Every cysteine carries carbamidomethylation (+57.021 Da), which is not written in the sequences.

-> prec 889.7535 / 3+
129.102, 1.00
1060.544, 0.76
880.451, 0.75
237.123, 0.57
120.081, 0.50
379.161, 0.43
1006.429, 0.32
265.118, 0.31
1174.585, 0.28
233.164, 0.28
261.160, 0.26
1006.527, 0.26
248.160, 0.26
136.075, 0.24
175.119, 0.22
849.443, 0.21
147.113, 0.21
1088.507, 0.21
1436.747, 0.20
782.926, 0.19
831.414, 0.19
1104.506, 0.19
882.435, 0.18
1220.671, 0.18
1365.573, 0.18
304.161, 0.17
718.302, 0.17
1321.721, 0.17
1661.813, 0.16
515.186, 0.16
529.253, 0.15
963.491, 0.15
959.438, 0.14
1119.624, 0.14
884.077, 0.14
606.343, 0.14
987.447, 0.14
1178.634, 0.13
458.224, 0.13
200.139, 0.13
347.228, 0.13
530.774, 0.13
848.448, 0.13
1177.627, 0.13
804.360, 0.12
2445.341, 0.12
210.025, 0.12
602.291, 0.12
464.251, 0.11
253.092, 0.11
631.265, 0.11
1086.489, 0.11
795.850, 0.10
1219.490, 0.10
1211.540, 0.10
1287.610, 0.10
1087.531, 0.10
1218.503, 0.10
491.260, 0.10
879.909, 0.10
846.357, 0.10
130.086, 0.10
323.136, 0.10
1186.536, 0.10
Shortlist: {"TYNIFDHDPDFKNPNGWSTAVTK": "very strong"}
Modifications: none; Calculated mass: 2666.2401 Da; Precursor mass error: -0.5 ppm; Intensity explained: 59%; Bonds covered: 14 of 22; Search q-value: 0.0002; Protein: Cupin type-1 domain-containing protein (LOC100780895, K7K4G2); Protein's organism: Glycine max
Assigned peaks:
- imm. F, 120.081
- y1-H2O, 129.102
- y1-NH3, 130.086
- imm. Y, 136.075
- y1, 147.113
- IF-CO internal, 233.164
- a2, 237.123
- y2, 248.160
- DH internal, 253.092
- IF internal, 261.160
- b2, 265.118
- y3, 347.228
- b3, 379.161
- FDHD internal, 515.186
- y10^2, 530.774
- PDFKN internal, 602.291
- y6, 606.343
- b13-NH3^2, 795.850
- b13^2, 804.360
- y15^2, 831.414
- y8, 849.443
- precursor-NH3^3, 884.077
- y9, 963.491
- b8, 1006.429
- y10, 1060.544
- y19^2, 1088.507
- y11, 1174.585
- b10, 1218.503
- b11, 1365.573
- y15, 1661.813

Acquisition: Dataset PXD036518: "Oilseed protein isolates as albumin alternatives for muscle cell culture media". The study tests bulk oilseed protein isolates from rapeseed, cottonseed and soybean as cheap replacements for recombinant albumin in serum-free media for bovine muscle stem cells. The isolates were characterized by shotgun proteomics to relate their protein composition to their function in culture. Alkaline extraction (pH 12.5), acid precipitation (pH 4.5), resolubilization at pH 7.2, 3 kDa ultrafiltration; DTT/IAA, S-trap trypsin digestion; nanoLC C18 100-min gradient, Orbitrap Exploris 480 DDA. Digest: trypsin. Precursors were fragmented using HCD; instrument: Orbitrap Exploris 480.